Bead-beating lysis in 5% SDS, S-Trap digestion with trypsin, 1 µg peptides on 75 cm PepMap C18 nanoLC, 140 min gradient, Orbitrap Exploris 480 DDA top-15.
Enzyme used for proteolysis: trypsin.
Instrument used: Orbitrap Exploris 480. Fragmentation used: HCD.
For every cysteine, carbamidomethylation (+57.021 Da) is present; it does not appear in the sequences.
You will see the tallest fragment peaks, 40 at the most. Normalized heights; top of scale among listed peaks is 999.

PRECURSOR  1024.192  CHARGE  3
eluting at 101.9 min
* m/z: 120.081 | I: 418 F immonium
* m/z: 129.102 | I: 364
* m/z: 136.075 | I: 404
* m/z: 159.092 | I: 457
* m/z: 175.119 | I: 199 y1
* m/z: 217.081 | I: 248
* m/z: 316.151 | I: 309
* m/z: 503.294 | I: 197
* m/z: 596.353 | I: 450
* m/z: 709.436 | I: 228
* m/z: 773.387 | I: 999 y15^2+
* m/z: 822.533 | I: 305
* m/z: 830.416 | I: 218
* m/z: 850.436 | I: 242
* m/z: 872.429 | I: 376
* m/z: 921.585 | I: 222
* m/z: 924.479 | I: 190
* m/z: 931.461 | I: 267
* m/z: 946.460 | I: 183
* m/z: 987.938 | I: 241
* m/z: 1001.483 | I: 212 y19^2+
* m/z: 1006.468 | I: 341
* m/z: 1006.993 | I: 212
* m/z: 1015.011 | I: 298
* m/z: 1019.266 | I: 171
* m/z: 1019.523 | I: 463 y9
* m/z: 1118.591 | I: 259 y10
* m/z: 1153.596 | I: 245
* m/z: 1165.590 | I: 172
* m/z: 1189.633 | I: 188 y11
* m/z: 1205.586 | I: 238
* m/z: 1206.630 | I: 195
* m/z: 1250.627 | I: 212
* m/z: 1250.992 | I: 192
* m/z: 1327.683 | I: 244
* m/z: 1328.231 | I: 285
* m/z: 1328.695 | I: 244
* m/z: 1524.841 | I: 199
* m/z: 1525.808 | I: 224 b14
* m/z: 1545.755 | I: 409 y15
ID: GTVVLMPKNELEVN[Deamidated]PDGSAVDNLNAFLGR - 0.25 / GTVVLMPKN[Deamidated]ELEVNPDGSAVDNLNAFLGR - 0.20 / GTVVLMPKNELEVNPDGSAVDNLNAFLGR via the M+1 peak - 0.05